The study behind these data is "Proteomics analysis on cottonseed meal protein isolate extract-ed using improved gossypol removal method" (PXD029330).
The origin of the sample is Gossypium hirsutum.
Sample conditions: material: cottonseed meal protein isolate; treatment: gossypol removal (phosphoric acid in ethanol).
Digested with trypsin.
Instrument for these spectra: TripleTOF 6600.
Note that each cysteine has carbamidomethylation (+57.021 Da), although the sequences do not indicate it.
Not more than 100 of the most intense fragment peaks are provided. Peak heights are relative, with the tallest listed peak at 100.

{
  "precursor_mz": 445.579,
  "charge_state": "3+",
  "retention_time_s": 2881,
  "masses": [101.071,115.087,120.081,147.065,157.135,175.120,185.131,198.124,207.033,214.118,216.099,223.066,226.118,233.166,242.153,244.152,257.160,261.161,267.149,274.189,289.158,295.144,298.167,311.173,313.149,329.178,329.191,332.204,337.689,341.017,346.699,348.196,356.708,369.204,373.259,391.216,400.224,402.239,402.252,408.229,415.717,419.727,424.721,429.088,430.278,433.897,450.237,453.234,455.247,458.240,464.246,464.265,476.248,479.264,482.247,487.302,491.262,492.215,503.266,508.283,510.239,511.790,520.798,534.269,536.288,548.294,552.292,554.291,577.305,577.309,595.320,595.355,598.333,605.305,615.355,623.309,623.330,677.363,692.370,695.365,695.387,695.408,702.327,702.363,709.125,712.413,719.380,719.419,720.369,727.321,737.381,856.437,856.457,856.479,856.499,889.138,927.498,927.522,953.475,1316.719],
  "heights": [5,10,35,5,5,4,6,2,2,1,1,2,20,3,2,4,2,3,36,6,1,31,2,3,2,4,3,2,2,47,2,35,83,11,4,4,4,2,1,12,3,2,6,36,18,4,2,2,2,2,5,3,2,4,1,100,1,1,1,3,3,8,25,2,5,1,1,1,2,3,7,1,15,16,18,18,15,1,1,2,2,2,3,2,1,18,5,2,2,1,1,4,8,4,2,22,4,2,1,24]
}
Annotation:
imm Q: 101.071
imm F: 120.081
y1: 175.120
internal-PQ-CO: 198.124
internal-GGV: 214.118
internal-AGS: 216.099
internal-PQ: 226.118
internal-FL-CO: 233.166
y5²⁺: 244.152
y2-NH3: 257.160
internal-FL: 261.161
a2: 267.149
y2: 274.189
b2: 295.144
internal-SPQ: 313.149
y7-NH3²⁺: 348.196
y7²⁺: 356.708
y3: 373.259
y8-H2O²⁺: 391.216
y8²⁺: 400.224
b3: 408.229
y9-H2O²⁺: 419.727
y4: 430.278
y10-H2O²⁺: 455.247
y10²⁺: 464.246
b4: 479.264
y5: 487.302
y11-H2O²⁺: 511.790
y11²⁺: 520.798
b5: 536.288
a6: 595.320
y6-NH3: 598.333
b6-H2O: 605.305
y6: 615.355
b6: 623.309
y7-NH3: 695.387
b7-H2O: 702.363
y7: 712.413
b7: 720.369
y9: 856.457
y10: 927.498
Top candidate: FFLAGSPQGGVVR, confident, 99%
Modified residues: none
Chemical formula: C62H95N17O16
Calculated mass: 1333.7143 Da
Share of listed intensity explained: 67%
Backbone bonds with an ion: 11 of 12
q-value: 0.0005